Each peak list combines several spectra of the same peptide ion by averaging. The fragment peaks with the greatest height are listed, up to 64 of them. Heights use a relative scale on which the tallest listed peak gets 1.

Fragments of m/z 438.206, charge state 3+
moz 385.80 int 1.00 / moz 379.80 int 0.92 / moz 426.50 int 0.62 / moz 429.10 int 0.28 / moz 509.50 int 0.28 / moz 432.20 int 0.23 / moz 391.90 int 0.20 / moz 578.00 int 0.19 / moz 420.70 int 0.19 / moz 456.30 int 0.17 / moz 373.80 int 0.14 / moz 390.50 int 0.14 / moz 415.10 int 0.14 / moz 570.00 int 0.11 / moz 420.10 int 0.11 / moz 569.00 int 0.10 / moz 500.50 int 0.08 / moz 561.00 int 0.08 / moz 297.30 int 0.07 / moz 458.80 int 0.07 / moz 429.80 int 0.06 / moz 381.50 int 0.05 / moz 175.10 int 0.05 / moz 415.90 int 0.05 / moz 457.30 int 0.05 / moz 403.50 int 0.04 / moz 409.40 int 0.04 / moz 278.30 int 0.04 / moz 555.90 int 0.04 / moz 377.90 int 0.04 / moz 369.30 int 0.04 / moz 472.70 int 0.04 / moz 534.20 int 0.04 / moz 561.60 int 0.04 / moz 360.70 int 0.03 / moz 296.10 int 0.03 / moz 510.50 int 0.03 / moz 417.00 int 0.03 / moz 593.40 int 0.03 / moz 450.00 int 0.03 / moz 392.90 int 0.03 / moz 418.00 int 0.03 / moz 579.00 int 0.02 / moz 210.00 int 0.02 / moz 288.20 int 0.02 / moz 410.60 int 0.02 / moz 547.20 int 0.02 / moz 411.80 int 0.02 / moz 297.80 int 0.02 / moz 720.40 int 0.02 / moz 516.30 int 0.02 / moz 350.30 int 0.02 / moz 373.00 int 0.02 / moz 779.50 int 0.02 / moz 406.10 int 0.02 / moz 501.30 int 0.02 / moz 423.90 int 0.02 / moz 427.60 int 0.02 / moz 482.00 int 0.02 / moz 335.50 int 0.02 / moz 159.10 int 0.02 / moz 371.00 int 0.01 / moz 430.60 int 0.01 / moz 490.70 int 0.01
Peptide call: SAHTHWHSGHR (confidence 99%)
Chemical formula: C56H77N23O15
Calculated monoisotopic mass: 1311.5969 Da
Matched intensity: 48%
Backbone bonds with an ion: 8 of 10
Organism: Gallus gallus
Order taken from the database: S1-A2, G9-H10
Fragment ions:
* 175.10 = y1
* 296.10 = b3
* 297.30 = y5++
* 360.70 = b6++
* 385.80 = y9+++
* 390.50 = y6++
* 420.10 = b7-H2O++
* 429.10 = b7++
* 432.20 = precursor-H2O+++
* 456.30 = y4
* 457.30 = y4 13C
* 458.80 = y7++
* 472.70 = b8++
* 509.50 = y8++
* 534.20 = b5
* 569.00 = y9-H2O++
* 570.00 = b10++
* 578.00 = y9++
* 593.40 = y5
* 720.40 = b6

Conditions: Taxonomy: Gallus gallus. MS2 fragmentation method: CID. Low-resolution MS/MS; allow 0.5 m/z on fragment masses.